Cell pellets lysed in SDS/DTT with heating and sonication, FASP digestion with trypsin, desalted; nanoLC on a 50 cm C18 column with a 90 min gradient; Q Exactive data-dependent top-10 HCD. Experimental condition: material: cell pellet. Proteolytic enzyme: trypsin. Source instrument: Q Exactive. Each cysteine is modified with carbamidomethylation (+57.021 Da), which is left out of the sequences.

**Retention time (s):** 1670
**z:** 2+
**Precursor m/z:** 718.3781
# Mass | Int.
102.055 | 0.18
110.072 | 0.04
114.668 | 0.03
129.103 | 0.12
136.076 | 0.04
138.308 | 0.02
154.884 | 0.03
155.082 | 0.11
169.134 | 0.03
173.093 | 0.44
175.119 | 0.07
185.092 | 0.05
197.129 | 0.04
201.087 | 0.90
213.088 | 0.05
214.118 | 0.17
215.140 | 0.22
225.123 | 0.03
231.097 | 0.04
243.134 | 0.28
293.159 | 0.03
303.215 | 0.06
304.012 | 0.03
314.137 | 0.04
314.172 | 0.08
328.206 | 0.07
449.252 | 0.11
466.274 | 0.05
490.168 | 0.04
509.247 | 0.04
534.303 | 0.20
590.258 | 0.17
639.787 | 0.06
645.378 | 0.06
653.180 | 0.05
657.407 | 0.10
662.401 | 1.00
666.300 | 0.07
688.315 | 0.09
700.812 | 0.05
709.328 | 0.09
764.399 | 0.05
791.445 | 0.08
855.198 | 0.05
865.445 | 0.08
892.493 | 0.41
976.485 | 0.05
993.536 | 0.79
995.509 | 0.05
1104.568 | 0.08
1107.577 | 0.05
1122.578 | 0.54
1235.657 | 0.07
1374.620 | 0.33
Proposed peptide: AEIETTEPVYRK
Estimated confidence: firm, 99%
Elemental formula: C63H102N16O22
Theoretical neutral mass: 1434.7355 Da
Precursor mass error: +4.3 ppm
Intensity explained: 71%
Bond coverage: 8 of 11
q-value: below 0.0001
Protein match: Ig-like domain-containing protein (TPHV1_120073, A0A0B7GQT3)
Measured neutral mass: 1434.742 Da
Order not shown by the fragments: A1-E2, P8-V9, R11-K12
Fragment assignments:
ion	m/z
y2+	303.215
y3+	466.274
y5+	662.401
y6+	791.445
y7+	892.493
y8+	993.536
y9+	1122.578
y10+	1235.657
b2+	201.087
b3+	314.172
y1-H2O+	129.103
y3-NH3+	449.252
y5-NH3+	645.378
y9-H2O+	1104.568
a2+	173.093
internal-PV-CO	169.134
internal-PV	197.129
internal-ET-H2O	213.088
internal-EI-CO	215.140
internal-EI-H2O	225.123
internal-ET	231.097
internal-EI	243.134
Imm-E	102.055
Imm-Y	136.076